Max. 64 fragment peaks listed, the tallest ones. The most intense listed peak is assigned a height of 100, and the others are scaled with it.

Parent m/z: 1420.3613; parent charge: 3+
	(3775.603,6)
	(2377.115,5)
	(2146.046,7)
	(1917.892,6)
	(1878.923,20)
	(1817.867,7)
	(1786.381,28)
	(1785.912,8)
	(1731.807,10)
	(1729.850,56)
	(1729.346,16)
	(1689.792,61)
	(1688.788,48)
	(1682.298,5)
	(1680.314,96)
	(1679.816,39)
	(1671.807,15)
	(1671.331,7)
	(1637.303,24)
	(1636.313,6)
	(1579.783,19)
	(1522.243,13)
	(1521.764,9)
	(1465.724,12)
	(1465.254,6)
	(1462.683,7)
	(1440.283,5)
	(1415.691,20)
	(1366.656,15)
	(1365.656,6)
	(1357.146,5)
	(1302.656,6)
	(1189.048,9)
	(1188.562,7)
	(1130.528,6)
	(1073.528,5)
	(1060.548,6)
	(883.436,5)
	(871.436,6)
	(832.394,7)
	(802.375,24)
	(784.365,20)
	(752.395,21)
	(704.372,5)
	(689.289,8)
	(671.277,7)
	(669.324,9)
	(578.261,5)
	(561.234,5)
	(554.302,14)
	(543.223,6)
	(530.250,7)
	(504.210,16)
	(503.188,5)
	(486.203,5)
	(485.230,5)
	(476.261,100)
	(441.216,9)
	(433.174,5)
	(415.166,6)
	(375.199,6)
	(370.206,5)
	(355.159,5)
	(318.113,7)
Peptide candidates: {"SVMDAGQLVSDDLVVELIDDNLTKPEC[+57.0215]QNGWLLDGFPR": "90%"}
Modified residues: carbamidomethylation on C27 | Formula: C185H292N48O63S2 | Monoisotopic mass: 4258.0562 Da | Precursor error: +1.4 ppm | Matched intensity: 62% | Bonds covered: 15 of 37
Peaks accounted for:
476.261 → y4+
1680.314 → y29++ isotope
1689.792 → y14+ isotope
1729.850 → y30++ isotope
1688.788 → y14+
1679.816 → y29++
802.375 → b8+
784.365 → b8-H2O+
504.210 → b5+
1729.346 → y30++
689.289 → b7+
1785.912 → y31++
671.277 → b7-H2O+
1462.683 → y12+
318.113 → internal MDA
415.166 → b4-H2O+
1302.656 → y11+
543.223 → b6-H2O+
1060.548 → y9+
1636.313 → y28++
1130.528 → y19++
1365.656 → y23++
433.174 → b4+
1357.146 → y23-NH3++
561.234 → b6+
704.372 → y6+
370.206 → internal AGQL
883.436 → b9-H2O+
486.203 → b5-H2O+

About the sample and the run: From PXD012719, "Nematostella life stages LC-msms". Organism: Nematostella vectensis. The peptides result from digestion with trypsin. Spectra from Q Exactive, fragmentation method HCD.